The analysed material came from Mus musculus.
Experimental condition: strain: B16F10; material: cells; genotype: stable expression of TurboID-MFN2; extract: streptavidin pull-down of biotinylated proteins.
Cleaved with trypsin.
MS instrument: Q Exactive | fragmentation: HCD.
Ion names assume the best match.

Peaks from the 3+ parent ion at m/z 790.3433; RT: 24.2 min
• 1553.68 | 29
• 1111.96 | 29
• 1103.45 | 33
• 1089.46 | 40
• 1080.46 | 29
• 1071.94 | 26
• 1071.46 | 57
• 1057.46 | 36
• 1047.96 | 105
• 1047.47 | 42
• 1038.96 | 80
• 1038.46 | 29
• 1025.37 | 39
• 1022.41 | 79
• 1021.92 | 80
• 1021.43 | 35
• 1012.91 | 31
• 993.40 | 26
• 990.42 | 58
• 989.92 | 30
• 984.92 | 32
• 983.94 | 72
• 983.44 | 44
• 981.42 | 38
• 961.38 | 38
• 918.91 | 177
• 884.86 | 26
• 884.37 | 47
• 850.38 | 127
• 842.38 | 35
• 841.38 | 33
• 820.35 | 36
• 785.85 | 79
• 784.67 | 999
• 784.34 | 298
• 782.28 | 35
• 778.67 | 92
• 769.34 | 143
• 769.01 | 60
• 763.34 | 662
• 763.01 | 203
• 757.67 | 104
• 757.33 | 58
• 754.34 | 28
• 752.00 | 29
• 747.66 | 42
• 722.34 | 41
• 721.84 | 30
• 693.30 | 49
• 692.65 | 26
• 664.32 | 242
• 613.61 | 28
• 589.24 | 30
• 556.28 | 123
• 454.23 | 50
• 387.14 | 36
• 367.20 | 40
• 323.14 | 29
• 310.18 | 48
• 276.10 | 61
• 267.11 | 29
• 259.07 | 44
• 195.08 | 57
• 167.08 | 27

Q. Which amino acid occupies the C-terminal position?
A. K, lysine.

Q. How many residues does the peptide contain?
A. 19 residues.

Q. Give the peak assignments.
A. 310.18 y2 | 367.20 y3 | 454.23 y4 | 842.38 y7 | 556.28 y9^2 | 664.32 y11^2 | 721.84 y12^2 | 785.85 y13^2 | 850.38 y14^2 | 918.91 y15^2 | 983.44 y16^2 | 1047.47 y17^2 | 747.66 y18^3 | 276.10 b2 | 1111.96 b18^2 | 1553.68 y13-17 | 841.38 y14-18^2 | 1038.46 y17-18^2 | 1038.96 y17-17^2 | 259.07 b2-17 | 387.14 b3-17 | 782.28 b6-17 | 1025.37 b8-17 | 820.35 b13-17^2 | 884.37 b14-17^2 | 993.40 b16-17^2 | 1021.43 b17-18^2 | 1021.92 b17-17^2 | 1103.45 b18-17^2 | 769.01 prec-64^3 | 784.34 prec-18^3 | 784.67 prec-17^3 | 267.11 int(EH) | 722.34 y12^2 M+1 | 769.34 prec-64^3 M+1 | 983.94 y16^2 M+1

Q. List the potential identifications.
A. QM(ox)QEHEQDSELREQMSGYK
Match probability: 0.99